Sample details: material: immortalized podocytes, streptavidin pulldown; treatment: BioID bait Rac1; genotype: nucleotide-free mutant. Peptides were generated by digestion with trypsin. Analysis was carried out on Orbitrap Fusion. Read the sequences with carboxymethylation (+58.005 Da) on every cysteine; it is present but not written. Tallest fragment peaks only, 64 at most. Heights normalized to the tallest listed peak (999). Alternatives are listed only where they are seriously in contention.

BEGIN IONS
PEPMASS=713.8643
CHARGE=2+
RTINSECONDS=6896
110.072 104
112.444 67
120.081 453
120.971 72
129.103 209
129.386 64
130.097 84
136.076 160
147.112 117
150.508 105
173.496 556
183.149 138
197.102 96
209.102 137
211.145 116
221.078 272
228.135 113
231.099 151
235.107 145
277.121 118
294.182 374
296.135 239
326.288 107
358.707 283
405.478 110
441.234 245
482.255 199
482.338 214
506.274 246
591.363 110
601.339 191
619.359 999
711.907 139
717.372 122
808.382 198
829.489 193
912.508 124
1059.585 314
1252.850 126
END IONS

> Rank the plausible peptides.
  HASPILPITEFSD (prob. 99%)

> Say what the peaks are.
221.078  y(2)+
808.382  y(7)+
209.102  b(2)+
296.135  b(3)+
506.274  b(5)+
619.359  b(6)+
358.707  b(7)++
829.489  b(8)+
1059.585  b(10)+
601.339  b(6)-H2O+
591.363  a(6)+
183.149  int PI-CO
211.145  int PI
231.099  int TE
235.107  int FS
277.121  int EF
441.234  int PITE
110.072  imm H
120.081  imm F

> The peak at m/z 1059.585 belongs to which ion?
Ion: b(10)+. m/z: 1059.585. Corresponds to the first 10 residues (HASPILPITE), charge 1+.

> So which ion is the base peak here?
Assignment for m/z 619.359: b(6)+, i.e. the first 6 residues (HASPIL), charge 1+.

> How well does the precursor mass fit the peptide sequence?
Taking 713.8643 as the calculated m/z, the error equals 0.0 ppm.